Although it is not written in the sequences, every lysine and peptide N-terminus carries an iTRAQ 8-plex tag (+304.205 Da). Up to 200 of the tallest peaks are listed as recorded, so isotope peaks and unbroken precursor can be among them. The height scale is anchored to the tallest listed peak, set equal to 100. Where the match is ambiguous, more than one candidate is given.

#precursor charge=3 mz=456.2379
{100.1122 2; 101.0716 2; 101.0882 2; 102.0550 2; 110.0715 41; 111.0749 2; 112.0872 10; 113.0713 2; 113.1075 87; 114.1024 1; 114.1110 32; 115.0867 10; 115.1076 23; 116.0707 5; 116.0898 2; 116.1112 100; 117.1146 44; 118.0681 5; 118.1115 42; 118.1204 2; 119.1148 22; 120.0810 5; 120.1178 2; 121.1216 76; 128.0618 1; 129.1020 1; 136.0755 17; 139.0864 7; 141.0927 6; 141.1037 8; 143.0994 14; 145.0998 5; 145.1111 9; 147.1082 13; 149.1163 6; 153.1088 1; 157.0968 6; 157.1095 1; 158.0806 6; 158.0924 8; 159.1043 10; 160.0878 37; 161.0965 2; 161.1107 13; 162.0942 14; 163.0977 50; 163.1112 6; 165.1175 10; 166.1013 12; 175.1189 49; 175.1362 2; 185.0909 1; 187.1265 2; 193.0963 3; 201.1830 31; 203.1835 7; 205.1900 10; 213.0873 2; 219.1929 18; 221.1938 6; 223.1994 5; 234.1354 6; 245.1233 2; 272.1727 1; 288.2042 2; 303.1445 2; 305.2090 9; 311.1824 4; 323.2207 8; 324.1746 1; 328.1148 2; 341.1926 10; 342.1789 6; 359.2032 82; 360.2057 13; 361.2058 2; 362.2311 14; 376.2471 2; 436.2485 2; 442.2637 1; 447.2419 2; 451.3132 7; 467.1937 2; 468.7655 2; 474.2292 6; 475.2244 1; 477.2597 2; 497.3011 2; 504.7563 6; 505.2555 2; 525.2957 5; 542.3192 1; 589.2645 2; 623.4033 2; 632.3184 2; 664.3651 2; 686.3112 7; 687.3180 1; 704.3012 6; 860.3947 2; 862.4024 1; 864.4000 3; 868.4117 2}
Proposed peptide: GYRPDDPSR
Certainty: secure, 99%
Other contenders: nothing close
Mods: only the fixed ones
Elemental formula: C51[13C]7H91N18[15N]O19
Calculated mass: 1365.6944 Da
Error: -1.8 ppm
Explained intensity: 59%
Cleavages seen: 6 of 8
Order taken from the database: P4-D5, P7-S8
Interpreted peaks: 112.0872 -> imm R-NH3, 113.1075 -> reporter, 114.1024 -> reporter, 114.1110 -> reporter, 115.1076 -> reporter, 116.1112 -> reporter, 117.1146 -> reporter, 118.1115 -> reporter, 118.1204 -> reporter, 119.1148 -> reporter, 120.1178 -> reporter, 121.1216 -> reporter, 136.0755 -> imm Y, 157.1095 -> y1-H2O, 158.0924 -> y1-NH3, 175.1189 -> y1, 245.1233 -> y2-NH3, 328.1148 -> int. PDD, 341.1926 -> y3-H2O, 342.1789 -> y3-NH3, 359.2032 -> y3, 360.2057 -> y3+i, 361.2058 -> y3+2i, 362.2311 -> b1, 447.2419 -> b5(2+), 474.2292 -> y4, 497.3011 -> a2, 504.7563 -> b6(2+), 505.2555 -> b6(2+)+i, 525.2957 -> b2, 664.3651 -> b3-NH3, 686.3112 -> y6, 687.3180 -> y6+i

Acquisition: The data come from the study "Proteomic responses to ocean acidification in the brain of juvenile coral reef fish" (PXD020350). organism=Acanthochromis polyacanthus. Sample conditions: material: whole brain; time: juvenile, 5 weeks old; extract: protein, tryptic peptides, SCX fractionated; mixed channels: control and elevated CO2 (short-term, long-term, inter-generational) for sensitive and tolerant parental phenotypes. Proteins were cut into peptides with trypsin. Source instrument: Q Exactive HF.